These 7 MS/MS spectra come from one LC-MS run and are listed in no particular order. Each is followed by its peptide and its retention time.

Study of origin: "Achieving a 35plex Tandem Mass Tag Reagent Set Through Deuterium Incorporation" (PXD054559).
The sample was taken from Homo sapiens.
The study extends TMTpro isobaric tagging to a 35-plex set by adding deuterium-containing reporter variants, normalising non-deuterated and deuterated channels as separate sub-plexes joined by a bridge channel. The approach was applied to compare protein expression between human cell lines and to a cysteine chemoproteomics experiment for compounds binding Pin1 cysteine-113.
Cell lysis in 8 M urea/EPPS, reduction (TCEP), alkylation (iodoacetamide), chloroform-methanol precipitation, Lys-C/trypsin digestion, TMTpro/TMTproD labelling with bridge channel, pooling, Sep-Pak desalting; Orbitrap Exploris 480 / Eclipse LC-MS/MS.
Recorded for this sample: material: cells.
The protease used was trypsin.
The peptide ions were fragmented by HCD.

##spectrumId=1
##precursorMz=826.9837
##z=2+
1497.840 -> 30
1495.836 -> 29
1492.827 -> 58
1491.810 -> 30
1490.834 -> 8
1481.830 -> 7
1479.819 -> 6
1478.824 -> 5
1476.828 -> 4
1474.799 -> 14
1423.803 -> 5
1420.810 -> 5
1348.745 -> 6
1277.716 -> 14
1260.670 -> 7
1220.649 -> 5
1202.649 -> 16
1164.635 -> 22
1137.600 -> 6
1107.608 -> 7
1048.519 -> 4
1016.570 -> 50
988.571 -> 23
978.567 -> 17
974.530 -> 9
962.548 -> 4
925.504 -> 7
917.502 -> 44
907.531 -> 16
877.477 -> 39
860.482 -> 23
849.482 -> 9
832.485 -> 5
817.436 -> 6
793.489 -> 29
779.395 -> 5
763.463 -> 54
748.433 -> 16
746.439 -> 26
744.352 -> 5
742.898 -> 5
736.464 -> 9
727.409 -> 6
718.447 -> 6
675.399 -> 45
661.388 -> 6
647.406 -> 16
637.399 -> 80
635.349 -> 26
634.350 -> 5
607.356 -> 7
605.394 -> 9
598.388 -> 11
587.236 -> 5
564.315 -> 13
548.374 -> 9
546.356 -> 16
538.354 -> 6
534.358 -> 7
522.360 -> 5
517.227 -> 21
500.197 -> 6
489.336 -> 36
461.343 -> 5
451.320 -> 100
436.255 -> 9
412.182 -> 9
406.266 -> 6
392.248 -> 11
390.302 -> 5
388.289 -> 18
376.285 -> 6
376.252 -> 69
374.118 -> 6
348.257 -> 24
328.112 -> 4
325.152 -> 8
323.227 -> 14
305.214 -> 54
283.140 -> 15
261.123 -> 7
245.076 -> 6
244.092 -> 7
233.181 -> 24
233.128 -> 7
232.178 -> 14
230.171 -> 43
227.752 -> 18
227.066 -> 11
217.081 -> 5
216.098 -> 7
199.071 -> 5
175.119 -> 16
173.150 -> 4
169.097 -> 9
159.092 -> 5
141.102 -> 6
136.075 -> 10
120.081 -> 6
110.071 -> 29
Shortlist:
1. [TMTpro]-ALGEANGVWK[TMTpro], very strong
Fragment ions:
  451.320 y1+
  637.399 y2+
  376.252 b1+
  305.214 cleaved tag
  1016.570 b8+
  675.399 b4+
  917.502 b7+
  489.336 b2+
  793.489 y4+
  746.439 b5+
  348.257 a1+
  860.482 b6+
  988.571 a8+
  1164.635 y8+
  978.567 y6+
  647.406 a4+
  1202.649 b9+
  546.356 b3+
  907.531 y5+
  1277.716 y9+
  736.464 y3+
  1107.608 y7+
  718.447 a5+
  159.092 imm(W)
  461.343 a2+
  832.485 a6+
RT: 52.0 min

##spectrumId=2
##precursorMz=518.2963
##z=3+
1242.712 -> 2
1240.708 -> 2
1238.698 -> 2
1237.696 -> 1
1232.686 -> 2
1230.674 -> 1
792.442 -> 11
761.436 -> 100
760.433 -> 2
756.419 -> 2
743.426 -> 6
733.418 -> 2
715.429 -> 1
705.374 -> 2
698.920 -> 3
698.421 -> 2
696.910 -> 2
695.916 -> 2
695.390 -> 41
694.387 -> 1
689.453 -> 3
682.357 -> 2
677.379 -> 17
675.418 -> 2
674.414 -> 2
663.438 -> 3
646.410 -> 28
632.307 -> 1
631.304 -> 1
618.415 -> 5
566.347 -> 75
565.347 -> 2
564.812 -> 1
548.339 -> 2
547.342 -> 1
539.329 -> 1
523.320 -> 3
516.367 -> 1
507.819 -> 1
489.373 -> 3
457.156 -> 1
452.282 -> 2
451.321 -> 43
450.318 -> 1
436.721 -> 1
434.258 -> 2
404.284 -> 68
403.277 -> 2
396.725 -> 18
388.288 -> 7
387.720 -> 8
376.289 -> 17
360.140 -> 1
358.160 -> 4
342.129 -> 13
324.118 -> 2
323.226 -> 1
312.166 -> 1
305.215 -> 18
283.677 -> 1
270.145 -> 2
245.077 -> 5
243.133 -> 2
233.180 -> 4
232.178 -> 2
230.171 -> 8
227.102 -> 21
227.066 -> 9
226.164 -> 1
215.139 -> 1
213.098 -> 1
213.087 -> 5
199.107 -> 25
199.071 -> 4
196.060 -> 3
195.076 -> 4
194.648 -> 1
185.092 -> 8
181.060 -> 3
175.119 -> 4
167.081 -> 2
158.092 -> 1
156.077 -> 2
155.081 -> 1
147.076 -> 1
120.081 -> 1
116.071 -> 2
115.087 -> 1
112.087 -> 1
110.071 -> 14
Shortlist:
1. [TMTpro]-VIEDPEDK[TMTpro], very strong
Fragment ions:
  761.436 b4+
  566.347 y2+
  404.284 b1+
  451.321 y1+
  695.390 y3+
  646.410 b3+
  199.107 int. PE-CO
  227.102 int. PE
  305.215 cleaved tag
  396.725 y4++
  677.379 y3-H2O+
  376.289 a1+
  342.129 int. EDP
  792.442 y4+
  227.066 int. ED-H2O
  387.720 y4-H2O++
  185.092 int. DP-CO
  743.426 b4-H2O+
  245.077 int. ED
  213.087 int. DP
  618.415 a3+
  358.160 int. IED
  489.373 a2+
  243.133 int. IE
  324.118 int. EDP-H2O
  548.339 y2-H2O+
  283.677 y2++
  215.139 int. IE-CO
  457.156 int. DPED
  226.164 y1++
RT: 34.4 min

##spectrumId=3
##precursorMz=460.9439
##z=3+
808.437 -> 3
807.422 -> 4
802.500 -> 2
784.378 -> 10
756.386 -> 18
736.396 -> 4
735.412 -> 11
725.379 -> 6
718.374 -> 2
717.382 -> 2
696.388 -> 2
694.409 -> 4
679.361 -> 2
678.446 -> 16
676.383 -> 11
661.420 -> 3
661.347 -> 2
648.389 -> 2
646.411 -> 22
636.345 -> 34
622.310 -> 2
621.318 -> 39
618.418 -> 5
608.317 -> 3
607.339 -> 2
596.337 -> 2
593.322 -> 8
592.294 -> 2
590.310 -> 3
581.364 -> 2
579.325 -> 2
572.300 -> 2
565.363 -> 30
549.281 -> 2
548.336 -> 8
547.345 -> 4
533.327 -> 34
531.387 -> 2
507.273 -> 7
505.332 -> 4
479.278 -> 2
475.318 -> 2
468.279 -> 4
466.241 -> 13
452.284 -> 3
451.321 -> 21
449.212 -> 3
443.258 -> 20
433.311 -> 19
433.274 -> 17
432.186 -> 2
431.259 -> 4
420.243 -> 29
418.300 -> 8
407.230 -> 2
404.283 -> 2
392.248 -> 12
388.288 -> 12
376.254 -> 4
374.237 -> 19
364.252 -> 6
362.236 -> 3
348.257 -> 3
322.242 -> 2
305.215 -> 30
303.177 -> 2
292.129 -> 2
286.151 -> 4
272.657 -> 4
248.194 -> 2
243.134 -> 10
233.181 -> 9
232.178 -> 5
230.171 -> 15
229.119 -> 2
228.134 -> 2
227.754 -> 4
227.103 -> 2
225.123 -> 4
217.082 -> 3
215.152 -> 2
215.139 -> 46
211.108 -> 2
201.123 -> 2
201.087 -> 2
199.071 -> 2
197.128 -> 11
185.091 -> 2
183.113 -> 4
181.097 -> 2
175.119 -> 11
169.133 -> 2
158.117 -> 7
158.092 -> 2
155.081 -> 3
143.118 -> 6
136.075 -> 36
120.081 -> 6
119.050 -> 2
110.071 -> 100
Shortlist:
1. [TMTpro]-DLLVGIYQR, very strong
Fragment ions:
  136.075 imm(Y)
  636.345 y5+
  533.327 b2+
  305.215 cleaved tag
  420.243 b1+
  646.411 b3+
  466.241 y3+
  392.248 a1+
  175.119 y1+
  735.412 y6+
  618.418 a3+
  505.332 a2+
  286.151 y2-NH3+
  449.212 y3-NH3+
  579.325 y4+
  802.500 b5+
  303.177 y2+
  158.092 y1-NH3+
RT: 63.6 min

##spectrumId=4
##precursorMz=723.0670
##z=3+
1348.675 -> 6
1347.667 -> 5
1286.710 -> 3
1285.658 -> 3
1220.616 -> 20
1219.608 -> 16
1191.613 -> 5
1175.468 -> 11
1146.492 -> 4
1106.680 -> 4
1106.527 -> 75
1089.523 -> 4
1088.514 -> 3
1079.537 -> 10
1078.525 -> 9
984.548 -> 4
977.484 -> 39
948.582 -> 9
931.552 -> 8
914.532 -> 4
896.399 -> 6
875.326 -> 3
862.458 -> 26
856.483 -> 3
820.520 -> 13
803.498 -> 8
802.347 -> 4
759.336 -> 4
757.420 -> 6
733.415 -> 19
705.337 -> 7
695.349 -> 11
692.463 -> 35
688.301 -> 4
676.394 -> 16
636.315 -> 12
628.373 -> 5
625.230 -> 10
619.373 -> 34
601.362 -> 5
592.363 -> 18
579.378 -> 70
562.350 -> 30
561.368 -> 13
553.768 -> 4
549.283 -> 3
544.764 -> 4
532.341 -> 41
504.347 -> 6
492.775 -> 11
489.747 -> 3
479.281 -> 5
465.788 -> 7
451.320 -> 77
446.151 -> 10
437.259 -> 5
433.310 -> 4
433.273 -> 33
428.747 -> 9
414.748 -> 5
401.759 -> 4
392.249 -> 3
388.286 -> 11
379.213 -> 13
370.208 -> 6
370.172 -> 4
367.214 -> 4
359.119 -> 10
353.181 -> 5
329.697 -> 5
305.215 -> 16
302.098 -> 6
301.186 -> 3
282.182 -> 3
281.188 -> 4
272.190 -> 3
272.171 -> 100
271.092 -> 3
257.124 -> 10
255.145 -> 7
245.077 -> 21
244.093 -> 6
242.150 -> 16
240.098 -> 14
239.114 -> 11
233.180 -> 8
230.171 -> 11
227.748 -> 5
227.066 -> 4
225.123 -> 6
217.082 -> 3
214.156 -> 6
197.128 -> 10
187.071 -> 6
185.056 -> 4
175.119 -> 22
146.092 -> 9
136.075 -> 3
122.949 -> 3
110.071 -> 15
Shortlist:
1. [TMTpro]-QVSGGEDEIQQLQK[TMTpro], very strong
Fragment ions:
  451.320 y1+
  1106.527 b8+
  579.378 y2+
  532.341 b2+
  977.484 b7+
  692.463 y3+
  619.373 b3+
  433.273 b1+
  562.350 y2-NH3+
  862.458 b6+
  245.077 int. ED
  1220.616 b9+ 13C
  733.415 b5+
  676.394 b4+
  1219.608 b9+
  242.150 int. IQ
  305.215 cleaved tag
  561.368 y2-H2O+
  820.520 y4+
  257.124 int. QQ
  359.119 int. GGED
  948.582 y5+
  803.498 y4-NH3+
  931.552 y5-NH3+
  187.071 int. GE
  1348.675 b10+ 13C
  370.208 int. IQQ
  244.093 int. GGE
  504.347 a2+
  214.156 int. IQ-CO
  302.098 int. GED
  601.362 b3-H2O+
  1191.613 a9+
  1347.667 b10+
  227.066 int. ED-H2O
  1089.523 b8-H2O+ 13C
  433.310 y1-H2O+
  217.082 int. ED-CO
  1088.514 b8-H2O+
RT: 41.9 min

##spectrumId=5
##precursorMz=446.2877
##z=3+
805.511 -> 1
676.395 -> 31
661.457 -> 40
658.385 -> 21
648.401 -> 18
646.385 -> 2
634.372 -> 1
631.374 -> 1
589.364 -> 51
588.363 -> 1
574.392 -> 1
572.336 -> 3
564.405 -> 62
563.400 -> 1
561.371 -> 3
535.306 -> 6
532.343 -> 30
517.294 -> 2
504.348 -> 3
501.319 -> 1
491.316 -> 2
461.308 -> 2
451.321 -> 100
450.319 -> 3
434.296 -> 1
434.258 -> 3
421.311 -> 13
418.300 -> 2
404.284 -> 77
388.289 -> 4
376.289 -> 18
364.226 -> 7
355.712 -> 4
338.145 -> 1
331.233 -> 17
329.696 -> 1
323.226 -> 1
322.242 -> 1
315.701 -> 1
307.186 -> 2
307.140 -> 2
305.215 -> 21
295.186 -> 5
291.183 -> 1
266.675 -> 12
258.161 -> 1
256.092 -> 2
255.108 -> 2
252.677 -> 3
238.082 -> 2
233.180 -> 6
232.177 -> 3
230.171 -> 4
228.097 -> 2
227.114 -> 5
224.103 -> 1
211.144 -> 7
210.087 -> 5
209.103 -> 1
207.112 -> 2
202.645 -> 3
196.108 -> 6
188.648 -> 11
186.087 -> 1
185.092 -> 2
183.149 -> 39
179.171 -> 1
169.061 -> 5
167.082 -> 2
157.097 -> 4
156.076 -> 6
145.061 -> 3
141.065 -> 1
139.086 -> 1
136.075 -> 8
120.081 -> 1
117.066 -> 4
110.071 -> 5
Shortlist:
1. [TMTpro]-VQGSPLK[TMTpro], very strong
Fragment ions:
  451.321 y1+
  404.284 b1+
  564.405 y2+
  589.364 b3+
  661.457 y3+
  183.149 int. PL-CO
  676.395 b4+
  532.343 b2+
  658.385 b4-H2O+
  305.215 cleaved tag
  376.289 a1+
  648.401 a4+
  331.233 y3++
  211.144 int. PL
  157.097 int. SP-CO
  117.066 int. GS-CO
  572.336 b3-NH3+
  145.061 int. GS
  504.348 a2+
  561.371 a3+
  167.082 int. SP-H2O
  185.092 int. SP
  805.511 y5+
  434.296 y1-NH3+
  186.087 int. QG
RT: 30.7 min

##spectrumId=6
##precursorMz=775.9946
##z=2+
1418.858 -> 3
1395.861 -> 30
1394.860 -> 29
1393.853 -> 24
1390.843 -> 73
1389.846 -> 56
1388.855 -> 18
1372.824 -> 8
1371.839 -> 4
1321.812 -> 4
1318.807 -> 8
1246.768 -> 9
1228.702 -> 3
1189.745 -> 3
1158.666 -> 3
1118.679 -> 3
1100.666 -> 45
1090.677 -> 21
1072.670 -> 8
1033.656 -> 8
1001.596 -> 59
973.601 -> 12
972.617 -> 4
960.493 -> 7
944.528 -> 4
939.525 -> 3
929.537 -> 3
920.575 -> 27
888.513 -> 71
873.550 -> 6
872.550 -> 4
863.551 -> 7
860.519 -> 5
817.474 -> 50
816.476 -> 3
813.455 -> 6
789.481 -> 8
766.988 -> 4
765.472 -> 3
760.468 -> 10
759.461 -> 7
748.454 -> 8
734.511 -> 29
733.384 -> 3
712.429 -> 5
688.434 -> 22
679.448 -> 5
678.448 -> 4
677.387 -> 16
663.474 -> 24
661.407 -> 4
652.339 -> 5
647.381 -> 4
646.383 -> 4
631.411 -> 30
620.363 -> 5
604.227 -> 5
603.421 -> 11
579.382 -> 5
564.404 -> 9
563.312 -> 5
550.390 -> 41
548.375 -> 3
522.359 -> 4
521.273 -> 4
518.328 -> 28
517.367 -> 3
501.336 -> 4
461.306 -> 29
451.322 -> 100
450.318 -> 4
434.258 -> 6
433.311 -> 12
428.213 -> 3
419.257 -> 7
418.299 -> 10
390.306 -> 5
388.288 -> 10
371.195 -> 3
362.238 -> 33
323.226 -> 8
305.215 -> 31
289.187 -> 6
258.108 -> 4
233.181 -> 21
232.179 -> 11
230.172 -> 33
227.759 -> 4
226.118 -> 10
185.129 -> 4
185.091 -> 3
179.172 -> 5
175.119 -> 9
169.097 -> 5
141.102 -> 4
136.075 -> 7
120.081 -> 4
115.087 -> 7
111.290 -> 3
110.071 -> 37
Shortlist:
1. [TMTpro]-GVGLGEALVK[TMTpro], very strong
Fragment ions:
  451.322 y1+
  888.513 b7+
  1001.596 b8+
  817.474 b6+
  1100.666 b9+
  550.390 y2+
  362.238 b1+
  305.215 cleaved tag
  631.411 b4+
  734.511 y4+
  461.306 b2+
  518.328 b3+
  920.575 y6+
  663.474 y3+
  688.434 b5+
  1090.677 y8+
  433.311 a2+
  973.601 a8+
  789.481 a6+
  1033.656 y7+
  1072.670 y8-H2O+
  863.551 y5+
  860.519 a7+
  258.108 int. GEA
  185.129 int. AL
  766.988 precursor-H2O++
  1189.745 y9+
  371.195 int. LGEA
RT: 58.1 min

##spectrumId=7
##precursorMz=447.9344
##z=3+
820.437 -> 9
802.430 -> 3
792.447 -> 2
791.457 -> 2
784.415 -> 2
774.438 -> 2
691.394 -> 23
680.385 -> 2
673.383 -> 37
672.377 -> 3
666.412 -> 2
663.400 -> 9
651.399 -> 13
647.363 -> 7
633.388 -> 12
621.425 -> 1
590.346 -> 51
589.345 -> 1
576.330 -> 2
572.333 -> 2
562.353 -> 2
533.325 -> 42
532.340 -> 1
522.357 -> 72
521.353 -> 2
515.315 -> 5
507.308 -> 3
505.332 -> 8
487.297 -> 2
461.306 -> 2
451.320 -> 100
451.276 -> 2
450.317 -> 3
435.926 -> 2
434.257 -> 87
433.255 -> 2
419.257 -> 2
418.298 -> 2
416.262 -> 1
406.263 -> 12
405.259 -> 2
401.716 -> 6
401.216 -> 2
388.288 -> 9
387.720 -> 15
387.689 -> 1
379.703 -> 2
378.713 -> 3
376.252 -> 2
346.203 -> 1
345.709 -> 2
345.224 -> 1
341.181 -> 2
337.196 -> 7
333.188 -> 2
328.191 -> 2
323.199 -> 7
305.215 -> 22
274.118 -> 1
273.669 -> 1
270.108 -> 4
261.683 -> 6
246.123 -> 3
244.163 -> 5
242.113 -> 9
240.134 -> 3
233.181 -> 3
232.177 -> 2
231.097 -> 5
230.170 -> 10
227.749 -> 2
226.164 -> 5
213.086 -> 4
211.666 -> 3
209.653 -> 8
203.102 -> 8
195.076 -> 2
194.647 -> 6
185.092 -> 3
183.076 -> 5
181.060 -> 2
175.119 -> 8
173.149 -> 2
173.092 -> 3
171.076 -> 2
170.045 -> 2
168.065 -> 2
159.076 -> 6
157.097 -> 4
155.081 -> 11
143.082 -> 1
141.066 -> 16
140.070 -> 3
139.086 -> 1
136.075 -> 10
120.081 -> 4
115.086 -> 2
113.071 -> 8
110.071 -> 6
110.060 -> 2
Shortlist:
1. [TMTpro]-EVGTEAK[TMTpro], very strong
Fragment ions:
  451.320 y1+
  434.257 b1+
  522.357 y2+
  590.346 b3+
  533.325 b2+
  673.383 b4-H2O+
  691.394 b4+
  305.215 cleaved tag
  141.066 int. GT-H2O
  651.399 y3+
  633.388 y3-H2O+
  406.263 a1+
  663.400 a4+
  820.437 b5+
  203.102 int. TE-CO
  505.332 a2+
  159.076 int. GT
  261.683 y2++
  226.164 y1++
  515.315 b2-H2O+
  231.097 int. TE
  213.086 int. TE-H2O
  157.097 int. VG
  802.430 b5-H2O+
  792.447 y5-NH3+
  572.333 b3-H2O+
  562.353 a3+
  791.457 y5-H2O+
RT: 15.9 min